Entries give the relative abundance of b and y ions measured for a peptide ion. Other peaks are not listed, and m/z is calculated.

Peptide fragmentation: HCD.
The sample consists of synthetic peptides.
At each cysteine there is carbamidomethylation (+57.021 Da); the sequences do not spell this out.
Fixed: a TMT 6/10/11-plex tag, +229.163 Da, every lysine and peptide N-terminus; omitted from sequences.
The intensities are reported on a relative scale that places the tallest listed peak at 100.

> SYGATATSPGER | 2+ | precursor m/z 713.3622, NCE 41
ion at 175.119, 100 [y1]
ion at 304.162, 4 [y2]
ion at 317.202, 57 [b1]
ion at 361.183, 2 [y3]
ion at 458.236, 48 [y4]
ion at 480.266, 21 [b2]
ion at 537.287, 31 [b3]
ion at 545.268, 15 [y5]
ion at 608.324, 46 [b4]
ion at 646.315, 10 [y6]
ion at 709.372, 48 [b5]
ion at 717.353, 14 [y7]
ion at 780.409, 36 [b6]
ion at 818.400, 15 [y8]
ion at 881.457, 28 [b7]
ion at 889.437, 9 [y9]
ion at 946.459, 26 [y10]
ion at 968.489, 15 [b8]
ion at 1109.522, 24 [y11]
ion at 1122.563, 2 [b10]

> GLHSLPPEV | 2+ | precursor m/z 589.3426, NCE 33
ion at 312.687, 12 [b4++]
ion at 344.182, 18 [y3]
ion at 369.229, 15 [b5++]
ion at 400.276, 4 [b2]
ion at 417.755, 8 [b6++]
ion at 441.234, 100 [y4]
ion at 530.803, 3 [b8++]
ion at 537.335, 9 [b3]
ion at 624.367, 33 [b4]
ion at 737.451, 50 [b5]
ion at 834.503, 1 [b6]

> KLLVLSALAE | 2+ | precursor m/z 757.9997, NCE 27
ion at 148.060, 1 [y1]
ion at 219.098, 4 [y2]
ion at 332.182, 2 [y3]
ion at 490.251, 1 [y5]
ion at 513.378, 9 [b5++]
ion at 556.894, 12 [b6++]
ion at 587.428, 1 [b1]
ion at 592.413, 53 [b7++]
ion at 603.335, 1 [y6]
ion at 648.955, 100 [b8++]
ion at 684.473, 80 [b9++]
ion at 813.596, 2 [b3]
ion at 912.665, 3 [b4]
ion at 1025.749, 3 [b5]
ion at 1112.781, 2 [b6]
ion at 1183.818, 3 [b7]
ion at 1296.902, 1 [b8]

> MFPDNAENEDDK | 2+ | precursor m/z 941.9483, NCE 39
ion at 361.211, 100 [b1]
ion at 376.276, 67 [y1]
ion at 491.303, 36 [y2]
ion at 508.279, 50 [b2]
ion at 606.330, 14 [y3]
ion at 720.359, 27 [b4]
ion at 735.372, 9 [y4]
ion at 834.402, 10 [b5]
ion at 849.415, 12 [y5]
ion at 905.439, 4 [b6]
ion at 978.458, 7 [y6]
ion at 1034.481, 3 [b7]
ion at 1049.495, 5 [y7]
ion at 1163.538, 8 [y8]
ion at 1375.617, 7 [y10]
ion at 1392.594, 3 [b10]
ion at 1507.621, 4 [b11]

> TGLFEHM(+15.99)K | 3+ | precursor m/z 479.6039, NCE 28
ion at 330.689, 67 [y3++]
ion at 376.276, 58 [y1]
ion at 457.750, 100 [b6++]
ion at 501.323, 42 [b3]
ion at 523.311, 58 [y2]
ion at 531.268, 17 [b7++]
ion at 648.392, 33 [b4]
ion at 660.370, 8 [y3]
ion at 777.434, 75 [b5]

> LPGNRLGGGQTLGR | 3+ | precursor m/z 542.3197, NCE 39
ion at 175.119, 38 [y1]
ion at 232.140, 11 [y2]
ion at 343.254, 88 [b1]
ion at 345.224, 8 [y3]
ion at 384.240, 22 [b5++]
ion at 429.743, 1 [y9++]
ion at 440.307, 1 [b2]
ion at 440.782, 2 [b6++]
ion at 446.272, 11 [y4]
ion at 469.293, 2 [b7++]
ion at 497.328, 15 [b3]
ion at 497.803, 4 [b8++]
ion at 507.794, 4 [y10++]
ion at 526.314, 14 [b9++]
ion at 564.815, 2 [y11++]
ion at 574.331, 3 [y5]
ion at 590.343, 25 [b10++]
ion at 593.326, 5 [y12++]
ion at 611.371, 10 [b4]
ion at 631.352, 7 [y6]
ion at 640.867, 27 [b11++]
ion at 641.852, 100 [y13++]
ion at 688.374, 15 [y7]
ion at 697.409, 9 [b12++]
ion at 725.920, 14 [b13++]
ion at 745.395, 53 [y8]
ion at 858.479, 23 [y9]

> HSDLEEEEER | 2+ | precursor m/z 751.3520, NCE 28
ion at 175.119, 52 [y1]
ion at 304.162, 87 [y2]
ion at 367.229, 42 [b1]
ion at 406.211, 3 [b5++]
ion at 433.204, 23 [y3]
ion at 454.261, 11 [b2]
ion at 535.254, 9 [b7++]
ion at 562.247, 22 [y4]
ion at 569.288, 100 [b3]
ion at 599.775, 9 [b8++]
ion at 664.296, 7 [b9++]
ion at 682.372, 9 [b4]
ion at 691.289, 22 [y5]
ion at 811.415, 24 [b5]
ion at 820.332, 4 [y6]
ion at 933.416, 86 [y7]
ion at 940.457, 28 [b6]
ion at 1048.443, 10 [y8]
ion at 1069.500, 20 [b7]
ion at 1135.475, 33 [y9]
ion at 1198.542, 48 [b8]
ion at 1327.585, 24 [b9]